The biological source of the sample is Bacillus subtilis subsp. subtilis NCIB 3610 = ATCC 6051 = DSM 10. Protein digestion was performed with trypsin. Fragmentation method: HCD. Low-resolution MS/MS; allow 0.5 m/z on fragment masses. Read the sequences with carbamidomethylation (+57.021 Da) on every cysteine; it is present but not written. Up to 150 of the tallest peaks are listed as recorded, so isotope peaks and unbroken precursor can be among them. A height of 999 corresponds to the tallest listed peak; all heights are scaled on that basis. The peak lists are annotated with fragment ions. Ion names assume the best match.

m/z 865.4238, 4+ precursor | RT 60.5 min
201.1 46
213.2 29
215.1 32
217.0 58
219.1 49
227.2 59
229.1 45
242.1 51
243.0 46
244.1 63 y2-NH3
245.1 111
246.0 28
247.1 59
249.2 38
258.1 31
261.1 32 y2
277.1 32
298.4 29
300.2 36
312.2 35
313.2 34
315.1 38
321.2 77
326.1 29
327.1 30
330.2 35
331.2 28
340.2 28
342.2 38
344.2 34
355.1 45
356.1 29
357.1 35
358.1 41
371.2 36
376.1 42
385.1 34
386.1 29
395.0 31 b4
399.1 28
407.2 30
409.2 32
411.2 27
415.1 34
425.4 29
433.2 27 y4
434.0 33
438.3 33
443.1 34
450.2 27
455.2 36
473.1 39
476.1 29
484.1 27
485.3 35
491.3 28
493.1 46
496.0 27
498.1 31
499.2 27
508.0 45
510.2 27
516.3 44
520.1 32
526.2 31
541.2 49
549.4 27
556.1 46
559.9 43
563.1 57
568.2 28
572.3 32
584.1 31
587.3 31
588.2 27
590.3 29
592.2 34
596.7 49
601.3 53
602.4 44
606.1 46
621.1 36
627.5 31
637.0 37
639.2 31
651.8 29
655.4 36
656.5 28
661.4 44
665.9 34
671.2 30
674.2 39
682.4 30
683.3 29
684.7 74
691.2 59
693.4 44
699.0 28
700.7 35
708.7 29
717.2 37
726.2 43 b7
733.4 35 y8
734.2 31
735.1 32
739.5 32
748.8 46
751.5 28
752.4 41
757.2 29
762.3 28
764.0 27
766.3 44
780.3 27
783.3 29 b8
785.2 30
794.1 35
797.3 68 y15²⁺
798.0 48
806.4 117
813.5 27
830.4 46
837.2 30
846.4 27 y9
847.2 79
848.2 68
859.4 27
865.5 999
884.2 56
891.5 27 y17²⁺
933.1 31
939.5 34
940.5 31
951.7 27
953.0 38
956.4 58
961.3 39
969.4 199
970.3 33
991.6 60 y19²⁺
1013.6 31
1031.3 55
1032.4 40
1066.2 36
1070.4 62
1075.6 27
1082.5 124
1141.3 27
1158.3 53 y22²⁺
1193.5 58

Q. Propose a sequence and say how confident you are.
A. EGHAIM[Oxidation]AGTFLGEFAESTPWVHLDIAGTATANK
Reliability: very high

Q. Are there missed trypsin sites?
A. No site was missed.

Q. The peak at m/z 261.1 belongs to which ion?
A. Peak at m/z 261.1, assigned y2: the last 2 residues (NK), charge 1+.